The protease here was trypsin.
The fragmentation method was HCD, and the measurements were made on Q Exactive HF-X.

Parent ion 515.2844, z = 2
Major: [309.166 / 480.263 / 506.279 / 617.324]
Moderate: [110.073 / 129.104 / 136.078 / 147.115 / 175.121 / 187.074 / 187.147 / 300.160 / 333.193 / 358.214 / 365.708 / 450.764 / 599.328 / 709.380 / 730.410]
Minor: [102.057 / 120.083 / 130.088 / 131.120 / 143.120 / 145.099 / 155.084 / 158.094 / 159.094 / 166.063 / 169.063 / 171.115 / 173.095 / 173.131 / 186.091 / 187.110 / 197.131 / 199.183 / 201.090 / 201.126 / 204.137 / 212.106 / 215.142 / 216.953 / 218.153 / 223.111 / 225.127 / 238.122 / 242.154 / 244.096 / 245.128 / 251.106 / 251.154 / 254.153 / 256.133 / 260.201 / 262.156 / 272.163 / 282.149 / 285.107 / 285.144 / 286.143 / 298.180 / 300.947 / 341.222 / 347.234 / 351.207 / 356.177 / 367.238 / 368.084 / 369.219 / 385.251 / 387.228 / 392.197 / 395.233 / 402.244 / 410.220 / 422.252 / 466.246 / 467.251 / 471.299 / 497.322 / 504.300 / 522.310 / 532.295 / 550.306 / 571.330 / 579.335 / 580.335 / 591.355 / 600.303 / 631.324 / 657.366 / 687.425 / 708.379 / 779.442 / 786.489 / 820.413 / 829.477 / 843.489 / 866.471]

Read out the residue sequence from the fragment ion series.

Charge 2+ and m/z 515.2844 put the neutral mass of the precursor at 1028.554 Da.

y series read C-terminus first; origin at water plus a proton (19.018):
y1 175.121: +156.103 = R
y2 262.156: +87.035 = S
y3 333.193: +71.037 = A
y4 480.263: +147.070 = F
y5 617.324: +137.061 = H
y6 730.410: +113.086 = L/I
y7 843.489: +113.079 = L/I
Between the last y ion and the whole peptide (MH+): 186.07 = a gap that could be W, or A + D, or E + G

Start at 1.007 (a proton) and follow the b series from the N-terminus:
b(n) 187.074: +186.067 = a gap that could be W, or A + D, or E + G
b(n) 300.160: +113.086 = L/I
b(n) 550.306: +250.146 = a gap that could be H + L/I

Partial sequence: [gap 186.067]LLHFASR. L stands for leucine or isoleucine, which have the same mass.

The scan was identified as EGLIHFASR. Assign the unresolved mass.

- EG: calculated 186.064, observed 186.067
Whole peptide: calculated 1028.540 Da, measured 1028.554.

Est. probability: 0.99
Peak labels: 617.32 (y(5)); 309.17 (y(5)^2+); 480.26 (y(4)); 506.28 (precursor-H2O^2+); 110.07 (Imm-H); 300.16 (b(3)); 187.07 (b(2)); 730.41 (y(6)); 333.19 (y(3)); 365.71 (y(6)^2+); 175.12 (y(1)); 450.76 (y(8)^2+); 532.30 (b(5)-H2O); 143.12 (GL-CO internal); 282.15 (b(3)-H2O); 251.15 (IH internal); 262.16 (y(2)); 169.06 (b(2)-H2O); 600.30 (y(5)-NH3); 422.25 (y(7)^2+); 120.08 (Imm-F); 272.16 (a(3)); 102.06 (a(1)); 550.31 (b(5)); 158.09 (y(1)-NH3); 171.12 (GL internal); 522.31 (a(5)); 395.23 (b(4)-H2O); 245.13 (y(2)-NH3); 843.49 (y(7)); 356.18 (HFA internal)